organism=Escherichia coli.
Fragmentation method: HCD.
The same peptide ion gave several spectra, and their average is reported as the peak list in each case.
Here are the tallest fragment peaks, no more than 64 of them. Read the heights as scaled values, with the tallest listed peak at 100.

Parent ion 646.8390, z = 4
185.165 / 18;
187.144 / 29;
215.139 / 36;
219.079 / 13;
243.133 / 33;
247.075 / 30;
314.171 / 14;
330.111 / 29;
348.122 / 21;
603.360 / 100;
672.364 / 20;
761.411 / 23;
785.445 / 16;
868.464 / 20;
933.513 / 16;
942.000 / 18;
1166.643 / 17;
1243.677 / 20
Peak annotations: 603.360 (y5) | 1243.677 (y11) | 868.464 (y16 2+) | 942.000 (y17 2+) | 247.075 (b2) | 348.122 (b3) | 330.111 (b3-H2O) | 219.079 (a2) | 187.144 (internal TL-CO) | 215.139 (internal TL)
Peptide call: MDTLAGIFGIGQHPKGDKDPFALR (0.90)
Modifications: none | Elemental formula: C116H182N32O33S | Calculated mass: 2583.3268 Da | Explained intensity: 67% | Taxon: Escherichia coli